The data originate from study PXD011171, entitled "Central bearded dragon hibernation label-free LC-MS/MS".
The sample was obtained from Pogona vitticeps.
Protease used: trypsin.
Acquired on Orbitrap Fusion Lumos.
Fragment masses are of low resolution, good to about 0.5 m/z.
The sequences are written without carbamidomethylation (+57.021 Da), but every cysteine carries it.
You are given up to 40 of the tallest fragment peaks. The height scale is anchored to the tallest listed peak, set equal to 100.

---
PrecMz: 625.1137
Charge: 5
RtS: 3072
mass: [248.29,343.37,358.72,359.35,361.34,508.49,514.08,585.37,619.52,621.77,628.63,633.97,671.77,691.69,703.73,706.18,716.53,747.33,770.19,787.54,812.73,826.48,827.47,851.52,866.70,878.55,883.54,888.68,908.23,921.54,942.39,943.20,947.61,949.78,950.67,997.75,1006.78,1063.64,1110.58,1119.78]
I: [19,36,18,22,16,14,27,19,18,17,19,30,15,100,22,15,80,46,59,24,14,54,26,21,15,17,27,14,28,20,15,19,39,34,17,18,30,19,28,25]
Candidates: {"CSIPLANKPFVYHNEQIYCAPCAKKL": "99%"}
Modifications: only the fixed ones; Calculated mass: 3120.5347 Da; Share of listed intensity explained: 41%; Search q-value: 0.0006; Neutral mass: 3120.532 Da; Order not fixed by the main ion series: C1-S2, P4-L5, A6-K8, P9-Y12, H13-Q16, C22-L26
What each peak is: 248.29 (b2) | 358.72 (y6 2+) | 361.34 (b3) | 619.52 (y5) | 621.77 (prec-H2O 5+) | 633.97 (b16 3+) | 671.77 (b17 3+) | 716.53 (y6) | 787.54 (y7) | 812.73 (b14-H2O 2+) | 851.52 (y21 3+) | 866.70 (y14 2+) | 921.54 (y23 3+) | 947.61 (y8) | 949.78 (b16 2+) | 997.75 (y16 2+ or b17-H2O 2+) | 1006.78 (b17 2+) | 1119.78 (y18 2+)